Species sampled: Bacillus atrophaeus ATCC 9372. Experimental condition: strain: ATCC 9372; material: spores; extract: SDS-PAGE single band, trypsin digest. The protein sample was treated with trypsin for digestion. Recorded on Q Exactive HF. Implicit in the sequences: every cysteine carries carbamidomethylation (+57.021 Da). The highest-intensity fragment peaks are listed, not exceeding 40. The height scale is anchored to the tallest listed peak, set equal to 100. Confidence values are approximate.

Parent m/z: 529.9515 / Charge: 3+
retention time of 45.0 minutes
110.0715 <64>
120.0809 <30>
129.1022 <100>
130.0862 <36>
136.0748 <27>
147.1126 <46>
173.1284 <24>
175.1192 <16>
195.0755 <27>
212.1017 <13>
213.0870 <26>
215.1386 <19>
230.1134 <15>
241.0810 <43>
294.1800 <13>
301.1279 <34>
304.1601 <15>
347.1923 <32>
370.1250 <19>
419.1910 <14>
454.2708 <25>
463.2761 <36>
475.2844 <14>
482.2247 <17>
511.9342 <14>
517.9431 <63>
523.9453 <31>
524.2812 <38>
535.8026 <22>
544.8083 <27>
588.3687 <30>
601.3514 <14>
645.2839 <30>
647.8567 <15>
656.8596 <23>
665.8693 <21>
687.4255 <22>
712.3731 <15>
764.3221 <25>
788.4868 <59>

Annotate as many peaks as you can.
* 110.07 = immonium H
* 129.10 = y1-H2O+
* 130.09 = y1-NH3+
* 136.07 = immonium Y
* 147.11 = y1+
* 230.11 = a2+
* 241.08 = b2-NH3+
* 301.13 = internal YH
* 347.19 = y3+
* 370.13 = b3-NH3+
* 454.27 = y8-H2O++
* 463.28 = y8++
* 475.28 = y4+
* 482.22 = b4-H2O+
* 523.95 = prec-H2O+++
* 524.28 = prec-H2O+++ 13C
* 535.80 = y9-H2O++
* 544.81 = y9++
* 588.37 = y5+
* 601.35 = y10++
* 645.28 = b5-H2O+
* 665.87 = y11++
* 788.49 = y7+

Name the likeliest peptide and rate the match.
QEEIYHTVLKAEK - 0.99

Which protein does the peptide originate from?
Xaa-Pro dipeptidase (BATR1942_04690, A0ABM5LVU1), residues 247 to 259.

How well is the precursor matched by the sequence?
The theoretical value, m/z 529.9508, yields a relative error of +1.4 ppm.

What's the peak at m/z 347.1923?
m/z 347.1923 is labelled y3+, which refers to the last 3 residues (AEK), charge 1+.